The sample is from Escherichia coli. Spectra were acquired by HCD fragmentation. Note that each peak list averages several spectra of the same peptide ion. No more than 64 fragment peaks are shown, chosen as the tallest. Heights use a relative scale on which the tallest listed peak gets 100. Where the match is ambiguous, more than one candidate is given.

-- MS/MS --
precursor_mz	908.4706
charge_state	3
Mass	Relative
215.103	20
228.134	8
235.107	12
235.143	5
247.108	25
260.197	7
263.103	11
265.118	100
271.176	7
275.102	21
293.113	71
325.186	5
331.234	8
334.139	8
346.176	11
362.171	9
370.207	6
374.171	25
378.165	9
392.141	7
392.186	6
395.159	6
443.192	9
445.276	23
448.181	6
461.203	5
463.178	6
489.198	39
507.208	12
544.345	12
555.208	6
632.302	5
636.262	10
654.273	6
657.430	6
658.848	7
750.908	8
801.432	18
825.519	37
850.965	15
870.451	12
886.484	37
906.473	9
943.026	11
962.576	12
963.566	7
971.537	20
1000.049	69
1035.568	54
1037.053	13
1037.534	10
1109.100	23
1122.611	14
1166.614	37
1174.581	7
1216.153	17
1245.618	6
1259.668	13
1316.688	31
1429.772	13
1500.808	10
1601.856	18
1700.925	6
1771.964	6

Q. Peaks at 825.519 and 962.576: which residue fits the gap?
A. The spacing of 137.057 matches histidine (H), whose residue mass is 137.059.

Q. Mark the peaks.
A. 260.197 [y2], 331.234 [y3], 445.276 [y4], 544.345 [y5], 657.430 [y6], 825.519 [y8], 962.576 [y9], 1122.611 [y10], 1259.668 [y11], 1316.688 [y12], 658.848 [y12++], 1429.772 [y13], 1500.808 [y14], 750.908 [y14++], 1700.925 [y16], 850.965 [y16++], 1771.964 [y17], 886.484 [y17++], 943.026 [y18++], 971.537 [y19++], 1000.049 [y20++], 1035.568 [y21++], 1109.100 [y22++], 1166.614 [y23++], 1216.153 [y24++], 293.113 [b2], 507.208 [b4], 654.273 [b5], 275.102 [b2-H2O], 374.171 [b3-H2O], 489.198 [b4-H2O], 636.262 [b5-H2O], 265.118 [a2], 215.103 [VD internal], 228.134 [GGI internal], 235.107 [DF-CO internal], 263.103 [DF internal], 334.139 [DFA internal], 362.171 [VDF internal], 378.165 [YVD internal], 963.566 [y9 iso1]

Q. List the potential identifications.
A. EYVDFAGGIAVTALGHC(cam)HPALVNALK, probability 0.99

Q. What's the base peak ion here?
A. The peak at m/z 265.118 is a2: the first 2 residues (EY), charge 1+, minus CO.

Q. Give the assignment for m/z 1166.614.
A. m/z 1166.614, ion y23++, the last 23 residues (DFAGGIAVTALGHCHPALVNALK), charge 2+.